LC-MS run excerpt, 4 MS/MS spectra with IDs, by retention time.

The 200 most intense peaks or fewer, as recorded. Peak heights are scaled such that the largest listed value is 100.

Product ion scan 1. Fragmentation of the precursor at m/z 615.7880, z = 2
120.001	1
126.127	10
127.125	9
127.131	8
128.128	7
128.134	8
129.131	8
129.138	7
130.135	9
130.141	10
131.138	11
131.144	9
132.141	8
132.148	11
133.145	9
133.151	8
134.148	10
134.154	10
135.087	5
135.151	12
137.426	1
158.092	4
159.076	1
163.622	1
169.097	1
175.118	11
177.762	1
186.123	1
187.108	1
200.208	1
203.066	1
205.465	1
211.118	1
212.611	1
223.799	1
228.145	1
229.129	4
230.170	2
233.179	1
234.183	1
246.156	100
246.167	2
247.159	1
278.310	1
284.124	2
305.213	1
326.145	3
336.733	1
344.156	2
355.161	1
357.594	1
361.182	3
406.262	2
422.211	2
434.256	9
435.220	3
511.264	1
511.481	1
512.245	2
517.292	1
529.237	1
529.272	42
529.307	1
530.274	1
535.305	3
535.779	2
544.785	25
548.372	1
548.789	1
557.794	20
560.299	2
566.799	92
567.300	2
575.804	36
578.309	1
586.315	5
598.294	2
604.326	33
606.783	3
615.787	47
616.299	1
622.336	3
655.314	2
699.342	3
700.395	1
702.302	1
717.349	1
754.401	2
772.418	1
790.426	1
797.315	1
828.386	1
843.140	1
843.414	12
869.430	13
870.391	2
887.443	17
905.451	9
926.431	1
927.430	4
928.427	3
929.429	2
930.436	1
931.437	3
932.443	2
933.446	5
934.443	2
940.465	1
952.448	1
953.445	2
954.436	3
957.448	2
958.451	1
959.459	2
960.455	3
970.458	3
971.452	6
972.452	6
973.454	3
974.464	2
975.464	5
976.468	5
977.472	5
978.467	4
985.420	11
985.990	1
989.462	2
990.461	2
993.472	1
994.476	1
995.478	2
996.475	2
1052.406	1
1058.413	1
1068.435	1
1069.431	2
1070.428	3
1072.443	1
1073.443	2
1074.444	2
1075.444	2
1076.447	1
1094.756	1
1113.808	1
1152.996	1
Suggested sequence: (+304.21)-ETS(+79.97)PADAR
Match confidence: 0.99
Explained intensity: 68%
Marked peaks: 175.118 y1, 246.156 y2, 361.182 y3, 529.272 y5, 797.315 y7, 434.256 b1, 535.305 b2, 702.302 b3, 870.391 b5, 985.420 b6, 158.092 y1-NH3, 228.145 y2-H2O, 229.129 y2-NH3, 344.156 y3-NH3, 511.264 y5-H2O, 512.245 y5-NH3, 598.294 y6-H3PO4, 699.342 y7-H3PO4, 517.292 b2-H2O, 604.326 b3-H3PO4, 772.418 b5-H3PO4, 887.443 b6-H3PO4, 406.262 a1, 566.799 precursor-H3PO4^2, 606.783 precursor-H2O^2, 615.787 precursor^2, 169.097 internal PA, 284.124 internal PAD, 355.161 internal PADA, 305.213 tag ion, 126.127 reporter ion, 127.125 reporter ion, 127.131 reporter ion, 128.128 reporter ion, 128.134 reporter ion, 129.131 reporter ion, 129.138 reporter ion, 130.135 reporter ion, 130.141 reporter ion, 131.138 reporter ion, 131.144 reporter ion, 132.141 reporter ion, 132.148 reporter ion, 133.145 reporter ion, 133.151 reporter ion, 134.148 reporter ion, 134.154 reporter ion, 135.151 reporter ion, 247.159 y2 M+1, 530.274 y5 M+1, 567.300 precursor-H3PO4^2 M+1

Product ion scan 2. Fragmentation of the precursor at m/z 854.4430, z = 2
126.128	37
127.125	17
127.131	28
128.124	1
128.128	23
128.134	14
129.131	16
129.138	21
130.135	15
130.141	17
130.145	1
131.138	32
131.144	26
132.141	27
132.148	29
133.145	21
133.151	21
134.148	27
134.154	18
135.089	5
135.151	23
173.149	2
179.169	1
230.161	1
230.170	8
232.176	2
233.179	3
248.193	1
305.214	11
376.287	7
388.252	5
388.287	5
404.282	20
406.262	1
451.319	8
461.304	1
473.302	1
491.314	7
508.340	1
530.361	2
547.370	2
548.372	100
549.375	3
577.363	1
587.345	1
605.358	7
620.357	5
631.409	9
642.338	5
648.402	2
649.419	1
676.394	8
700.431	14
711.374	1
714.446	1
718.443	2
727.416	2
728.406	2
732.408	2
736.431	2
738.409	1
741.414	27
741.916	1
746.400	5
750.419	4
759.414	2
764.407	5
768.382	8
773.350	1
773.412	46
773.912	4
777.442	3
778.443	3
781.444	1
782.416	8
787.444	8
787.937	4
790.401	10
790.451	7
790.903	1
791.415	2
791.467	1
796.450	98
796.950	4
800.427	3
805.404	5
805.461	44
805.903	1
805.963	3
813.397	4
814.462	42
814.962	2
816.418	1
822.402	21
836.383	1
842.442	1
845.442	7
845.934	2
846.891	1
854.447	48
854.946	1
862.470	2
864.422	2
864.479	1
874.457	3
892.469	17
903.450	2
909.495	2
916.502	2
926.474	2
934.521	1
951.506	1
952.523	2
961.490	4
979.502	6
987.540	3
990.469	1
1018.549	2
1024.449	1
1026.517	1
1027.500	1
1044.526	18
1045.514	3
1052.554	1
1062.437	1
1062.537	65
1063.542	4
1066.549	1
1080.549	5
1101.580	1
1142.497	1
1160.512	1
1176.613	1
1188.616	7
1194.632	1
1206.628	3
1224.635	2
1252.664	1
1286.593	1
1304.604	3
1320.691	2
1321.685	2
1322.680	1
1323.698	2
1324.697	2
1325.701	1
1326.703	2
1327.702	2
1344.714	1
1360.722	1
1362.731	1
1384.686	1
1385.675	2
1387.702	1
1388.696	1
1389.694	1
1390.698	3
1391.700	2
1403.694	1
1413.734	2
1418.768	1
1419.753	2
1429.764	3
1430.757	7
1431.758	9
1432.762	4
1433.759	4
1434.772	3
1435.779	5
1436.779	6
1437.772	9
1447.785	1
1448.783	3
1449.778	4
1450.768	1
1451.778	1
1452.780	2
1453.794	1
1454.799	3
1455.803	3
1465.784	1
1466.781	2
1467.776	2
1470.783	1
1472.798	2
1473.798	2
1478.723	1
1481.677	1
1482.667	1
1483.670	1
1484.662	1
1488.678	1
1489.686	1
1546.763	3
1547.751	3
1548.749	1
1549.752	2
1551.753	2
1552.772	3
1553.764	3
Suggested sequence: (+304.21)-VSNAESST(+79.97)PK(+304.21)
Match confidence: 0.99
Explained intensity: 57%
Marked peaks: 451.319 y1, 548.372 y2, 816.418 y4, 903.450 y5, 1304.604 y9, 404.282 b1, 491.314 b2, 605.358 b3, 676.394 b4, 892.469 b6, 979.502 b7, 1160.512 b8, 530.361 y2-H2O, 631.409 y3-H3PO4, 711.374 y3-H2O, 718.443 y4-H3PO4, 934.521 y6-H3PO4, 1206.628 y9-H3PO4, 1286.593 y9-H2O, 473.302 b2-H2O, 587.345 b3-H2O, 874.457 b6-H2O, 961.490 b7-H2O, 1062.537 b8-H3PO4, 1142.497 b8-H2O, 376.287 a1, 577.363 a3, 648.402 a4, 864.479 a6, 951.506 a7, 805.461 precursor-H3PO4^2, 845.442 precursor-H2O^2, 854.447 precursor^2, 305.214 tag ion, 126.128 reporter ion, 127.125 reporter ion, 127.131 reporter ion, 128.124 reporter ion, 128.128 reporter ion, 128.134 reporter ion, 129.131 reporter ion, 129.138 reporter ion, 130.135 reporter ion, 130.141 reporter ion, 130.145 reporter ion, 131.138 reporter ion, 131.144 reporter ion, 132.141 reporter ion, 132.148 reporter ion, 133.145 reporter ion, 133.151 reporter ion, 134.148 reporter ion, 134.154 reporter ion, 135.151 reporter ion, 549.375 y2 M+1, 805.963 precursor-H3PO4^2 M+1, 854.946 precursor^2 M+1, 1063.542 b8-H3PO4 M+1

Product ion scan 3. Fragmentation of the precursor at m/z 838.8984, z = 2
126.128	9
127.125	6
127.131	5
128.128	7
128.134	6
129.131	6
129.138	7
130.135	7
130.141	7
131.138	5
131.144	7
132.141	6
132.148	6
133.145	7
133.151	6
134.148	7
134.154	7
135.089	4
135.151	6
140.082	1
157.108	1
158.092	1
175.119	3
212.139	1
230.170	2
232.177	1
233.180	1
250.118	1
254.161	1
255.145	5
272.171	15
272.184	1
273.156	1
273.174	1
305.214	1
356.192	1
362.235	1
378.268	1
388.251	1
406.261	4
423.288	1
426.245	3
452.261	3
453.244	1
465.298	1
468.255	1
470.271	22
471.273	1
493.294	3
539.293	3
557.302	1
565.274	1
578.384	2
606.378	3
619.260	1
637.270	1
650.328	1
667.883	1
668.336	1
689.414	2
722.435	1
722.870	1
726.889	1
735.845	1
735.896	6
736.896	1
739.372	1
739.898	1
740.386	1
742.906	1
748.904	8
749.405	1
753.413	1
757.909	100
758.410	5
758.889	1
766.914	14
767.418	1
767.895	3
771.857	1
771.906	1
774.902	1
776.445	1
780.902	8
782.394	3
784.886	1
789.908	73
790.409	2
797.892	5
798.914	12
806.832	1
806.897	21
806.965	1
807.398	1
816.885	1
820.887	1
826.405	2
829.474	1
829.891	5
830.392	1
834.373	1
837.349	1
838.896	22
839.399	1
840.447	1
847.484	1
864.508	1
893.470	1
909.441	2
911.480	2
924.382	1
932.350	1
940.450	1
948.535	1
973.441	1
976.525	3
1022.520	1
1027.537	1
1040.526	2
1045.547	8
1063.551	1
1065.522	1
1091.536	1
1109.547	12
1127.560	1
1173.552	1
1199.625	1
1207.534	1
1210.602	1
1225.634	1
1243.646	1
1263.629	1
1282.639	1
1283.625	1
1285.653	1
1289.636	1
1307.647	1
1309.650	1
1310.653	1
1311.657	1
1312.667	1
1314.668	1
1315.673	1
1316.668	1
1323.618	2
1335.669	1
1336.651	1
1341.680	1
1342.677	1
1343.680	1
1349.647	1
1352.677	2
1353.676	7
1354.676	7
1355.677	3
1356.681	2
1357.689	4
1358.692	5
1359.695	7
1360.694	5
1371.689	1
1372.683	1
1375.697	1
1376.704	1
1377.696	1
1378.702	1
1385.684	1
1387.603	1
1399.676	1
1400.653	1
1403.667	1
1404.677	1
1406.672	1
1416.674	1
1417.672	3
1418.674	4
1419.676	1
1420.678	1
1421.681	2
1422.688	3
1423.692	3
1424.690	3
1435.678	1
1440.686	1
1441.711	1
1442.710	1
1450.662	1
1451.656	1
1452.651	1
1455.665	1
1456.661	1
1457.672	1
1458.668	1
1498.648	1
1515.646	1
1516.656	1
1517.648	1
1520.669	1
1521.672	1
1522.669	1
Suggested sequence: (+304.21)-TSLM(+15.99)SAES(+79.97)PTPR
Match confidence: 0.95
Explained intensity: 52%
Marked peaks: 175.119 y1, 272.171 y2, 470.271 y4, 637.270 y5, 924.382 y8, 406.261 b1, 493.294 b2, 606.378 b3, 753.413 b4, 911.480 b6, 1040.526 b7, 157.108 y1-H2O, 158.092 y1-NH3, 254.161 y2-H2O, 255.145 y2-NH3, 356.192 y3-NH3, 452.261 y4-H2O, 453.244 y4-NH3, 539.293 y5-H3PO4, 619.260 y5-H2O, 668.336 y6-H3PO4, 739.372 y7-H3PO4, 826.405 y8-H3PO4, 973.441 y9-H3PO4, 1173.552 y11-H3PO4, 1207.534 y11-CH4SO, 689.414 b4-CH4SO, 776.445 b5-CH4SO, 847.484 b6-CH4SO, 893.470 b6-H2O, 976.525 b7-CH4SO, 1022.520 b7-H2O, 1109.547 b8-H3PO4, 1307.647 b10-H3PO4, 1387.603 b10-H2O, 378.268 a1, 465.298 a2, 578.384 a3, 789.908 precursor-H3PO4^2, 806.897 precursor-CH4SO^2, 829.891 precursor-H2O^2, 838.896 precursor^2, 305.214 tag ion, 126.128 reporter ion, 127.125 reporter ion, 127.131 reporter ion, 128.128 reporter ion, 128.134 reporter ion, 129.131 reporter ion, 129.138 reporter ion, 130.135 reporter ion, 130.141 reporter ion, 131.138 reporter ion, 131.144 reporter ion, 132.141 reporter ion, 132.148 reporter ion, 133.145 reporter ion, 133.151 reporter ion, 134.148 reporter ion, 134.154 reporter ion, 135.151 reporter ion, 273.174 y2 M+1, 471.273 y4 M+1, 790.409 precursor-H3PO4^2 M+1, 807.398 precursor-CH4SO^2 M+1, 830.392 precursor-H2O^2 M+1, 839.399 precursor^2 M+1

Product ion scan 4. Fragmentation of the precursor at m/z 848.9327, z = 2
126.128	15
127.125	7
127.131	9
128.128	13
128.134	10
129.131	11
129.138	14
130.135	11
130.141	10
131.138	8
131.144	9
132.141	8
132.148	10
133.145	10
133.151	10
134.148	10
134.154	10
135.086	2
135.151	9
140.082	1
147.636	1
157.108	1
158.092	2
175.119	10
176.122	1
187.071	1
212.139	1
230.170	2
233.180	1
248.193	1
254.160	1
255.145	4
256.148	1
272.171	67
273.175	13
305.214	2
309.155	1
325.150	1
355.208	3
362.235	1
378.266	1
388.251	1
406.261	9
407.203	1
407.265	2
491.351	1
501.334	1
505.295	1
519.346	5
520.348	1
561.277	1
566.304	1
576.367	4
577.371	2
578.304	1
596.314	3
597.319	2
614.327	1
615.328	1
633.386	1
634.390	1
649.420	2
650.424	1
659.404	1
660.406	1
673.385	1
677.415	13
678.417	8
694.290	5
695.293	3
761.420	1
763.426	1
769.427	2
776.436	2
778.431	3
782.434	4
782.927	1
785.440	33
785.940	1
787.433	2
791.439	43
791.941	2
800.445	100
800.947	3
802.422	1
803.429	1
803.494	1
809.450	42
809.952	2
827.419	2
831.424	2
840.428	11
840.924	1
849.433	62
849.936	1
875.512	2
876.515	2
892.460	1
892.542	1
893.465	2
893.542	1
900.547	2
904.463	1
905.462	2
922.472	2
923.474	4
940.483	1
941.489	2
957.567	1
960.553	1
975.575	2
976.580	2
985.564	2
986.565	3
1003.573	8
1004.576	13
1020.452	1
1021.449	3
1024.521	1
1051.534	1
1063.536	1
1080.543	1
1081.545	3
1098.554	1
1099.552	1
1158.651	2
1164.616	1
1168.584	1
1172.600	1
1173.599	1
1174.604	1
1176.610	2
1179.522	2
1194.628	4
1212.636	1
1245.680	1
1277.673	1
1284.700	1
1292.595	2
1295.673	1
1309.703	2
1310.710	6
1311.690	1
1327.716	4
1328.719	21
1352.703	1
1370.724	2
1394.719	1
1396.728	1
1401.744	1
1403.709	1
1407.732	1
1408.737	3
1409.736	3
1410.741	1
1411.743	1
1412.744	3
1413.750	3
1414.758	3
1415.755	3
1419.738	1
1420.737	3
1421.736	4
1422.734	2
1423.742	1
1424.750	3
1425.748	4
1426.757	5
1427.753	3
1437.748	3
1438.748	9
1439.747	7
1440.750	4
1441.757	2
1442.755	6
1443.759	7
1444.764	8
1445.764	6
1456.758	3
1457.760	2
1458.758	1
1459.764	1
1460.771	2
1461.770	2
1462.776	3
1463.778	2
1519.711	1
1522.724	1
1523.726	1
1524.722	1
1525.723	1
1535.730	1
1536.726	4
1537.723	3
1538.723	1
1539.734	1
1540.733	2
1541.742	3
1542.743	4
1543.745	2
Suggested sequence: (+304.21)-TLGTPTQPGST(+79.97)PR
Match confidence: 0.95
Explained intensity: 39%
Marked peaks: 175.119 y1, 272.171 y2, 694.290 y6, 1020.452 y9, 406.261 b1, 519.346 b2, 576.367 b3, 677.415 b4, 875.512 b6, 1003.573 b7, 157.108 y1-H2O, 158.092 y1-NH3, 254.160 y2-H2O, 255.145 y2-NH3, 355.208 y3-H3PO4, 596.314 y6-H3PO4, 922.472 y9-H3PO4, 1080.543 y11-H3PO4, 501.334 b2-H2O, 659.404 b4-H2O, 985.564 b7-H2O, 1327.716 b11-H3PO4, 378.266 a1, 491.351 a2, 649.420 a4, 975.575 a7, 305.214 tag ion, 126.128 reporter ion, 127.125 reporter ion, 127.131 reporter ion, 128.128 reporter ion, 128.134 reporter ion, 129.131 reporter ion, 129.138 reporter ion, 130.135 reporter ion, 130.141 reporter ion, 131.138 reporter ion, 131.144 reporter ion, 132.141 reporter ion, 132.148 reporter ion, 133.145 reporter ion, 133.151 reporter ion, 134.148 reporter ion, 134.154 reporter ion, 135.151 reporter ion, 176.122 y1 M+1, 256.148 y2-NH3 M+1, 273.175 y2 M+1, 407.265 b1 M+1, 520.348 b2 M+1, 577.371 b3 M+1, 597.319 y6-H3PO4 M+1, 650.424 a4 M+1, 678.417 b4 M+1, 695.293 y6 M+1, 876.515 b6 M+1, 976.580 a7 M+1

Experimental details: The sample material stems from Homo sapiens. Sample details: run type: fraction series; extract: Fe-NTA phosphopeptide enrichment; fraction: 18. Proteins were digested with trypsin. The peptide ions were fragmented by HCD; the mass spectrometer was Orbitrap Ascend.